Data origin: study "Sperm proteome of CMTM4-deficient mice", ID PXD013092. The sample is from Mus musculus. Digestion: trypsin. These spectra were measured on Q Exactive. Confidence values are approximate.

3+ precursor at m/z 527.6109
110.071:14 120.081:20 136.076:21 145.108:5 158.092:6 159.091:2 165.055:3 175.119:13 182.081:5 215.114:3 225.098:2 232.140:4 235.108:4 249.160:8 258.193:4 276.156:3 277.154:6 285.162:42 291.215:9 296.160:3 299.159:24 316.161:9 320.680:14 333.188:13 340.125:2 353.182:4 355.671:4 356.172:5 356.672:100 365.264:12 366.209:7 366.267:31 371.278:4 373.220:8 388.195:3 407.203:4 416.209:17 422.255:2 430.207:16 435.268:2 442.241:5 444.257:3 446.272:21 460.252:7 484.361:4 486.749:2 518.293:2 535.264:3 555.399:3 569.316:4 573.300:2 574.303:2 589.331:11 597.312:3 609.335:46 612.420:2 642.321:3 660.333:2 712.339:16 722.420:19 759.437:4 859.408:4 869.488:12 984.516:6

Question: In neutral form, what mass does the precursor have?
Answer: It comes to 1579.811 Da, via (m/z − 1.00728) × 3.

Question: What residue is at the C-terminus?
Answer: Arginine [R].

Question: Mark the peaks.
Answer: y1 175.12, y2 232.14, y3 333.19, y4 446.27, y5 609.34, y6 722.42, y7 869.49, y8 984.52, b1 258.19, b2 373.22, b3 460.25, b4 597.31, b4++ 299.16, b5 712.34, b5++ 356.67, b6 859.41, b6++ 430.21, b7++ 486.75, y1-NH3 158.09, y2-NH3 215.11, y3-NH3 316.16, b3-H2O 442.24, a4 569.32, internal SH 225.10, internal LY-CO 249.16, internal LY 277.15, internal DSH 340.13, imm(H) 110.07, imm(F) 120.08, imm(Y) 136.08, cleaved tag 145.11

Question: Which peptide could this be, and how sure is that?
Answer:
#1 [iTRAQ4plex]-LDSHDFLYITGR, 99%